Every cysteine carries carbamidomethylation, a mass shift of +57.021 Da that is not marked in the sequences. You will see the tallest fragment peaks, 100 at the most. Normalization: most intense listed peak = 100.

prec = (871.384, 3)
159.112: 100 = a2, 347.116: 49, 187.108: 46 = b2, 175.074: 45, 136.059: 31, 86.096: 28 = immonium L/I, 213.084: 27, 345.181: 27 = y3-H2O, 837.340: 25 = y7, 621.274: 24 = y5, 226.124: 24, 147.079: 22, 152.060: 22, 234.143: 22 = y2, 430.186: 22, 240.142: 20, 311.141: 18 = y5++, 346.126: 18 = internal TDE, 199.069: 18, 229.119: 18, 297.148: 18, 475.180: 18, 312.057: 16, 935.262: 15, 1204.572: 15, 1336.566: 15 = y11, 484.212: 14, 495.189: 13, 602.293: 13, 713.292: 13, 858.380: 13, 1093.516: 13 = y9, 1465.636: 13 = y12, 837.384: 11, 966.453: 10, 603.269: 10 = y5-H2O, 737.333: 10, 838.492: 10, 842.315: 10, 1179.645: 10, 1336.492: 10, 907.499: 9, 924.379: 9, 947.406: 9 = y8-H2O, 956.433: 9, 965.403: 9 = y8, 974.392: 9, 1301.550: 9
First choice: SVSSGDLGIDTDEDQKQSEEEESK
Est. probability: 90%
PTMs: none
Formula: C103H166N28O51
Intensity explained: 40%
Backbone bonds with an ion: 8 of 23
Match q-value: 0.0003
Protein's organism: Bacillus subtilis
Measured neutral mass: 2611.130 Da
Residues whose order the peaks leave open: S1-V2, S3-D12, D14-Q15, S18-E19, S23-K24

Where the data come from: The sample derives from Bacillus subtilis. Experimental condition: extract: phosphopeptide enrichment. Proteins were proteolysed with trypsin. The data come from TripleTOF 5600.